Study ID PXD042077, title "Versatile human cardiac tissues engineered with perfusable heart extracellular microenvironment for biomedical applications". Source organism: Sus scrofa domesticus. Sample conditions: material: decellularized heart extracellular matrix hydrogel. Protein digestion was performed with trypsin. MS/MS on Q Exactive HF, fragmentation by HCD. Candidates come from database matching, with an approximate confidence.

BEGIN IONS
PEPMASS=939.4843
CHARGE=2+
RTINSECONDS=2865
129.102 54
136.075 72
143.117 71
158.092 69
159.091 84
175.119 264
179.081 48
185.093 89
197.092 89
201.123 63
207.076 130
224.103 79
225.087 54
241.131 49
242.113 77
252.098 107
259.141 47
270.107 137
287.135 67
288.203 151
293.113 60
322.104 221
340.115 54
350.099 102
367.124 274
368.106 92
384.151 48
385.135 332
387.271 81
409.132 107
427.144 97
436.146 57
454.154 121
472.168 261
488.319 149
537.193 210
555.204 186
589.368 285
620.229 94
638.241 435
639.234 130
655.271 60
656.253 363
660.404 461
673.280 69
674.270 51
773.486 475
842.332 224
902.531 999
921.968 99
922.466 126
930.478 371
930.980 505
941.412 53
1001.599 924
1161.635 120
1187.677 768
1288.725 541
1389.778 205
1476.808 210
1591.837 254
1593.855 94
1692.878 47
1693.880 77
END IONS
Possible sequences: {"[Carbamidomethyl]-QTDSTTWVELATTVIR": "60%"}
Peaks accounted for:
a1	158.092
W immonium	159.091
y1	175.119
int. TV	201.123
a2	259.141
b2-NH3	270.107
b2	287.135
y2	288.203
b3-H2O	384.151
b3-NH3	385.135
y3	387.271
b4-NH3	472.168
y4	488.319
y5	589.368
y6	660.404
b6-H2O	673.280
y7	773.486
y8	902.531
p-H2O++	930.478
p-H2O++ iso1	930.980
y9	1001.599
y10	1187.677
y11	1288.725
y12	1389.778
y13	1476.808
y14	1591.837
y15	1692.878
y15 iso1	1693.880